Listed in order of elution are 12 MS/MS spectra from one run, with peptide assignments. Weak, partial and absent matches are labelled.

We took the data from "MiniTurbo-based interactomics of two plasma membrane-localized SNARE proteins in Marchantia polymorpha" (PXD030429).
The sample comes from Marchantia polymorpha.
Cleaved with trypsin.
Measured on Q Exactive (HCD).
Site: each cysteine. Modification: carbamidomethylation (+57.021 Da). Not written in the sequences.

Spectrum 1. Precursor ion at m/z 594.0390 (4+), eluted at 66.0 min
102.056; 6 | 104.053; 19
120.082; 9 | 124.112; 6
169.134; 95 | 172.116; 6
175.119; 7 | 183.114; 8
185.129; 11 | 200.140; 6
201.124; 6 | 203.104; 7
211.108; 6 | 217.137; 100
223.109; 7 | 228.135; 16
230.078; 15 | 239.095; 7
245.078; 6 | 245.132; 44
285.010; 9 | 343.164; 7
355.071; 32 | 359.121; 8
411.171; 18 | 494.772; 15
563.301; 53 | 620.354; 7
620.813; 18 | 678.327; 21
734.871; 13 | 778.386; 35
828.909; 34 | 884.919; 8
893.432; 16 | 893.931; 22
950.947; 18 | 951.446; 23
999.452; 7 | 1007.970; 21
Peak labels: E immonium (102.056); M immonium (104.053); F immonium (120.082); y1+ (175.119); int. SL-H2O (183.114); int. IN-CO (200.140); int. SL (201.124); a2+ (217.137); int. IN (228.135); int. ND (230.078); int. DE (245.078); b2+ (245.132); int. IND (343.164); int. NDE (359.121); y8++ (494.772); y9++ (563.301); y5+ (620.354); y10++ (620.813); y11++ (678.327); y12++ (734.871); y13++ (778.386); y14++ (828.909); y15-NH3++ (884.919); y15++ (893.432); y15++ iso1 (893.931); y16++ (950.947); y16++ iso1 (951.446); y17-NH3++ (999.452); y17++ (1007.970)
Candidates, best first:
  LMINDETSLDDHPRDQVFAR as its M+1 isotope [0.99]
Theoretical neutral mass: 2371.1227 Da
Bonds covered: 13 of 19

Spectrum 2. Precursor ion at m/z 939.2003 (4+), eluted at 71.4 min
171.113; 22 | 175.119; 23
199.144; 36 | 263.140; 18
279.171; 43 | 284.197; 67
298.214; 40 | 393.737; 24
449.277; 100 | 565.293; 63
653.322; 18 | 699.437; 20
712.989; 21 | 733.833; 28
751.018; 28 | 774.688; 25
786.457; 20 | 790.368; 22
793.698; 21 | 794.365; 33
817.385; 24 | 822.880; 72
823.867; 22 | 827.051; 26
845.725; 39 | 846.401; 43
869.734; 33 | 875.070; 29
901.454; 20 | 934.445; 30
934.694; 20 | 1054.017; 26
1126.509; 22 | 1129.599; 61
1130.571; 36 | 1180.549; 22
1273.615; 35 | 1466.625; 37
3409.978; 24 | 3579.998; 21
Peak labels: y1+ (175.119); y6++ (393.737); y9++ (565.293); y5+ (699.437); b21+++ (751.018); b22+++ (774.688); y6+ (786.457); b23+++ (793.698); b15++ (822.880); b25+++ (845.725); y20++ (1054.017); y9+ (1129.599); y11+ (1273.615)
Candidates, best first:
  SDISVDTASRPERDDPSGLHDAGVGSPMDSPIWKR as its M+3 isotope [0.90]
Theoretical neutral mass: 3749.7704 Da
Bonds covered: 10 of 34
Species: Marchantia polymorpha

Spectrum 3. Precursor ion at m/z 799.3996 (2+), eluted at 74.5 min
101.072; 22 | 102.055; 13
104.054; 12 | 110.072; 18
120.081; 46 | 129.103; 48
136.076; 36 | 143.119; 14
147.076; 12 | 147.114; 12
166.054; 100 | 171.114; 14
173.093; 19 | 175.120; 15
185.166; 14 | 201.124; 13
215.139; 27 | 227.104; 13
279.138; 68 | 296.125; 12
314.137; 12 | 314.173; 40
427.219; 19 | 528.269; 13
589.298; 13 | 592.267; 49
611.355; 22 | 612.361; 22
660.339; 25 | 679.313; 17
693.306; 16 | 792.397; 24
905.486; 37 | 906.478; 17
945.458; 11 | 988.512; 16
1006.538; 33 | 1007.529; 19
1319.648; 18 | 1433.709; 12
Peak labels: E immonium (102.055); M immonium (104.054); H immonium (110.072); y1+ (166.054); y2-CH4SO+ (215.139); y2+ (279.138); int. PSE-H2O (296.125); int. PSE (314.137); int. PSEL (427.219); y5-CH4SO+ (528.269); y5+ (592.267); b13++ (660.339); b7+ (679.313); y6+ (693.306); b8+ (792.397); b9+ (905.486); b10-H2O+ (988.512); b10+ (1006.538); b13+ (1319.648)
Candidates, best first:
  SNSGPVHLITPSELM[Oxidation] [0.80]

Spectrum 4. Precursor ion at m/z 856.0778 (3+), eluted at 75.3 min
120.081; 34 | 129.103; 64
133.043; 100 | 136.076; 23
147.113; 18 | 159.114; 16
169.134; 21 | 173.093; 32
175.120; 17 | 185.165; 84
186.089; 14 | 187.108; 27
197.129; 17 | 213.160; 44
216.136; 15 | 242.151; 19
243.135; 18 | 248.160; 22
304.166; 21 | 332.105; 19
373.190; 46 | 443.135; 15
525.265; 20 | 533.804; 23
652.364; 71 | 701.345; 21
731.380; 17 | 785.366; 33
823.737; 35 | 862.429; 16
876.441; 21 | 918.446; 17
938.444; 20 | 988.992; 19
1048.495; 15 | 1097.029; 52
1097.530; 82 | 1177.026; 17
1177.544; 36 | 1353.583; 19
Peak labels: y1-H2O+ (129.103); C(cam) immonium (133.043); y1+ (147.113); a2+ (185.165); b2+ (213.160); y2+ (248.160); b3+ (373.190); y16++ (862.429); y8+ (876.441); y20++ (1048.495); y21++ (1097.029); y21++ iso1 (1097.530); y22++ (1177.026); y13+ (1353.583)
Candidates, best first:
  VICPSDLGKEISSSSEDEADVVTK as its M+1 isotope [0.90]
Theoretical neutral mass: 2564.2163 Da
Bonds covered: 8 of 23
Species: Marchantia polymorpha

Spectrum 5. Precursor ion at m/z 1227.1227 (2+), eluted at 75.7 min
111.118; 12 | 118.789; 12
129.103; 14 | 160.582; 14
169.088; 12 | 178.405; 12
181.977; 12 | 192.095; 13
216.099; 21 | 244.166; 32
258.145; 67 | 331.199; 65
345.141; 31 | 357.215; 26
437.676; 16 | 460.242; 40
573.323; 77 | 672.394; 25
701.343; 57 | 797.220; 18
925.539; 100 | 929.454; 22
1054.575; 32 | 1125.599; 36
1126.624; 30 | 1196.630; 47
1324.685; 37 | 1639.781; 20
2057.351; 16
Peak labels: y1-H2O+ (129.103); int. SQ (216.099); y2+ (244.166); b3+ (258.145); y3+ (331.199); int. SQE (345.141); b4+ (357.215); y4+ (460.242); y5+ (573.323); y6+ (672.394); b7+ (701.343); y9+ (925.539); b9+ (929.454); y10+ (1054.575); y11+ (1125.599); y12+ (1196.630); y13+ (1324.685)
Candidates, best first:
  SAVVSQEIDAEQAAEGPVVIESPK [0.99]
Theoretical neutral mass: 2452.2333 Da
Bonds covered: 14 of 23

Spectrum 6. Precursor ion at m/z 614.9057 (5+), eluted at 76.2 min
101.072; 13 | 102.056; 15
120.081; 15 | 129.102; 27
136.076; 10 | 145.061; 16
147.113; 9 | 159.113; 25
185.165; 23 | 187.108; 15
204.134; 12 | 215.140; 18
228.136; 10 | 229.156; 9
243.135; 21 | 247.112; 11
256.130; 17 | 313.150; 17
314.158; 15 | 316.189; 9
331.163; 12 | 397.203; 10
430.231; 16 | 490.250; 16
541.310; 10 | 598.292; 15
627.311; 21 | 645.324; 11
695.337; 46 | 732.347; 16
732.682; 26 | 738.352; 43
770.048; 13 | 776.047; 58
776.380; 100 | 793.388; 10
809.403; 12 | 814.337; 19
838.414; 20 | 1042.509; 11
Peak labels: Q immonium (101.072); E immonium (102.056); y1-H2O+ (129.102); b2+ (145.061); y1+ (147.113); y3++ (159.113); y2-NH3+ (187.108); y2+ (204.134); int. LE-CO (215.140); int. VQ (228.136); int. LE (243.135); b4-H2O+ (313.150); b4+ (331.163); y7++ (397.203); b5+ (430.231); y9++ (490.250); y5+ (541.310); y11++ (598.292); b7-H2O+ (627.311); b7+ (645.324); y20+++ (695.337); y21+++ (738.352); y22+++ (776.047); y22+++ iso1 (776.380); y20++ (1042.509)
Candidates, best first:
  SGSVVQSVLESSDAKEASLSESVHDHSLGK as its M+1 isotope [0.90]
Theoretical neutral mass: 3068.4898 Da
Bonds covered: 14 of 29
Species: Marchantia polymorpha

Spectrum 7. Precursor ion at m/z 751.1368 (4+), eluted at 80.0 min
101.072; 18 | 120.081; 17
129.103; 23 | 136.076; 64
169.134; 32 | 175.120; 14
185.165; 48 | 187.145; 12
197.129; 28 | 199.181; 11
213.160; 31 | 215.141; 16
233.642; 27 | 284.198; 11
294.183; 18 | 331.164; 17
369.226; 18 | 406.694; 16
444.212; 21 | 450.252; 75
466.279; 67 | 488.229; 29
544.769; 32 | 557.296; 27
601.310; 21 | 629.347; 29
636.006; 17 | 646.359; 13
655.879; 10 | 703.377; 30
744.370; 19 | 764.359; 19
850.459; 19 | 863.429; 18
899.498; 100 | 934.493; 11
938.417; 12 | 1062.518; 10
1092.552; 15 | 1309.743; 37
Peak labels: a1+ (101.072); F immonium (120.081); Y immonium (136.076); y1+ (175.120); y4++ (233.642); y3+ (369.226); b6++ (406.694); y4+ (466.279); b7++ (488.229); b8++ (544.769); b9++ (601.310); y5+ (629.347); y6+ (744.370)
Candidates, best first:
  QRHENFYLLSDEKPVLSSLDYPPPR as its M+1 isotope [0.90]
Theoretical neutral mass: 2999.5141 Da
Bonds covered: 9 of 24

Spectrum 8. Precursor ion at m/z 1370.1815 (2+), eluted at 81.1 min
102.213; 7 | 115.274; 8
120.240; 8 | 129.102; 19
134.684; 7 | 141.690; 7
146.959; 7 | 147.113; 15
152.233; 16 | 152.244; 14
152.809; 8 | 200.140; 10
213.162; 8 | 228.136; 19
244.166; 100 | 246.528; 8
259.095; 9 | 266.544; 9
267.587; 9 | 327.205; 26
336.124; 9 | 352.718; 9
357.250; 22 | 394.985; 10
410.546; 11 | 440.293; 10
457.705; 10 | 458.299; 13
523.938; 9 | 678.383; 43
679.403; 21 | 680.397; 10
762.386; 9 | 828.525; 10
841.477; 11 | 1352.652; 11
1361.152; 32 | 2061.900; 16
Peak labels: y1-H2O+ (129.102); y1+ (147.113); a2+ (200.140); int. IV (213.162); b2+ (228.136); y2+ (244.166); b3+ (327.205); y3+ (357.250); y4-H2O+ (440.293); y4+ (458.299); y6+ (678.383); b14++ (762.386); parent-NH3++ (1361.152)
Candidates, best first:
  NIVEQAAVRDVQEACVYDGYTLPK as its M+1 isotope [0.90]
Theoretical neutral mass: 2737.3381 Da
Bonds covered: 8 of 23
Species: Marchantia polymorpha

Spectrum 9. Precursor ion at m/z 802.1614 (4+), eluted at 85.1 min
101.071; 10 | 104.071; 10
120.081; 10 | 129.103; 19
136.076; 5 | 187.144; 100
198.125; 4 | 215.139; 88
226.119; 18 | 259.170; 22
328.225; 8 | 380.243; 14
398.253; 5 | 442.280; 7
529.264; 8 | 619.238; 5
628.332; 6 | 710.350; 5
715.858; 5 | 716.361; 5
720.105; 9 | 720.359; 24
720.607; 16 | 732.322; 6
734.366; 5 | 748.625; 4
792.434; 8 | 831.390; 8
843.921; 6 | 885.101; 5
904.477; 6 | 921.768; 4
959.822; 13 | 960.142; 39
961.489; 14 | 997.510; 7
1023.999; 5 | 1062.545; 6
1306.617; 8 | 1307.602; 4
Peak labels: Q immonium (101.071); y1-H2O+ (129.103); Y immonium (136.076); a2+ (187.144); int. PQ-CO (198.125); b2+ (215.139); int. PQ (226.119); b3+ (328.225); int. PQYDD (619.238); y13++ (710.350); y6-H2O+ (716.361); y26++++ (720.105); y26++++ iso1 (720.359); y26++++ iso2 (720.607); int. PQYDDI (732.322); y6+ (734.366); b15++ (843.921); y8+ (904.477); y26+++ (959.822); y9+ (961.489); y27+++ (997.510); y19++ (1023.999); y10+ (1062.545); y12+ (1306.617)
Candidates, best first:
  TILPQYDDIVKDEGVVLDETGGINEESKK as its M+1 isotope [0.90]
Theoretical neutral mass: 3203.6085 Da
Bonds covered: 10 of 28
Species: Marchantia polymorpha

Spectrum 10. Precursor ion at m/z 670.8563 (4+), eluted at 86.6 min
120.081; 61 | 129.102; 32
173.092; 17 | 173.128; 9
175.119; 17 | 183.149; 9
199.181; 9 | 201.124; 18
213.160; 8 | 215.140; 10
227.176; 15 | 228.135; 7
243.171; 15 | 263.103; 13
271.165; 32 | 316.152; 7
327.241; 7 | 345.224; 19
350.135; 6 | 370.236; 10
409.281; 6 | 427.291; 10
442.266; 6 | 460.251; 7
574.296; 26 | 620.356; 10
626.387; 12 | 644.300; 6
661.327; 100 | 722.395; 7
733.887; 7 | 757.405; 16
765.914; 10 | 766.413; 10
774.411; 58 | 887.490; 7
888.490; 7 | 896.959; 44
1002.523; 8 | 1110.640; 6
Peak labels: F immonium (120.081); int. LS-CO (173.128); y1+ (175.119); int. IL-CO (199.181); int. LS (201.124); int. IL (227.176); int. FD (263.103); b3+ (327.241); y3+ (345.224); int. SFD (350.135); b4+ (442.266); y4+ (460.251); y5+ (574.296); b12++ (620.356); b6+ (626.387); y6-NH3+ (644.300); y6+ (661.327); b14++ (722.395); b15-NH3++ (757.405); b15++ (765.914); b15++ iso1 (766.413); y7+ (774.411); y8+ (887.490); y8+ iso1 (888.490); b17++ (896.959); y9+ (1002.523)
Candidates, best first:
  KVVDALKAEGVEFGSFDILSNDAVR as its M+1 isotope [0.99]
Theoretical neutral mass: 2678.3915 Da
Bonds covered: 14 of 24
Species: Marchantia polymorpha

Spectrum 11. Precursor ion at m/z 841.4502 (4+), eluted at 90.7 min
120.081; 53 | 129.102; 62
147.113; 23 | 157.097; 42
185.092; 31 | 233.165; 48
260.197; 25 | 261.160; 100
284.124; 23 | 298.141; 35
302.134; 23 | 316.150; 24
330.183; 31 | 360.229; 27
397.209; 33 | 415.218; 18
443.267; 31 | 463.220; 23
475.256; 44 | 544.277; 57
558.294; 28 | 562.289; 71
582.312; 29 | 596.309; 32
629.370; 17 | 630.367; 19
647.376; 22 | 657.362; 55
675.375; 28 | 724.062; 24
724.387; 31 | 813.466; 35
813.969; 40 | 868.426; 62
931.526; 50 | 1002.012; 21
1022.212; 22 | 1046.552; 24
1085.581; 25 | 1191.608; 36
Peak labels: F immonium (120.081); y1-H2O+ (129.102); y1+ (147.113); a2+ (157.097); b2+ (185.092); y2+ (260.197); int. SDL-H2O (298.141); int. SDL (316.150); y6++ (360.229); b11++ (596.309); y21+++ (724.062); y15++ (813.466); y15++ iso1 (813.969); b17++ (868.426); y8+ (931.526); b20++ (1002.012); y9+ (1046.552); y21++ (1085.581); b11+ (1191.608)
Candidates, best first:
  SPLGSDLDRLHPGGAFDPLGLAKDPDQFALLK as its M+2 isotope [0.90]
Theoretical neutral mass: 3359.7514 Da
Bonds covered: 9 of 31
Species: Marchantia polymorpha

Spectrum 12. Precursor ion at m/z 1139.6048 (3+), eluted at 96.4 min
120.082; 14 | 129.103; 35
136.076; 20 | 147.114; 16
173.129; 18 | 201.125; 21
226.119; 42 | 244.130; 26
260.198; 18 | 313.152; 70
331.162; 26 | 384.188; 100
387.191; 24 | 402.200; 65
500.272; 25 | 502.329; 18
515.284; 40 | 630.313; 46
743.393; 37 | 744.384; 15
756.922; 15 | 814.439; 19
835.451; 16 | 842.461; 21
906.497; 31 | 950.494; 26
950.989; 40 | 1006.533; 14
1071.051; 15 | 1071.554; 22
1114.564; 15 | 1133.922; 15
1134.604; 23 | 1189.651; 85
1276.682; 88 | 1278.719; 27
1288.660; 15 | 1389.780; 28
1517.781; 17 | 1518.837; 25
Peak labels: F immonium (120.082); y1-H2O+ (129.103); y1+ (147.114); int. IS-CO (173.129); int. IS (201.125); b2-H2O+ (226.119); b2+ (244.130); y2+ (260.198); b3-H2O+ (313.152); b3+ (331.162); b4-H2O+ (384.188); int. SALD (387.191); b4+ (402.200); y4+ (502.329); b5+ (515.284); b6+ (630.313); b7+ (743.393); y7+ (835.451); b8+ (842.461); y8+ (906.497); b18++ (950.494); b18++ iso1 (950.989); b21++ (1071.051); b21++ iso1 (1071.554); b22++ (1114.564); parent-NH3+++ (1133.922); y11+ (1189.651); y12+ (1276.682); y13+ (1389.780)
Candidates, best first:
  [Carbamyl]-SISALDLVKENAKVDSADGAISPSVAAFDELLK [0.90]
Theoretical neutral mass: 3415.7722 Da
Bonds covered: 16 of 32
Species: Marchantia polymorpha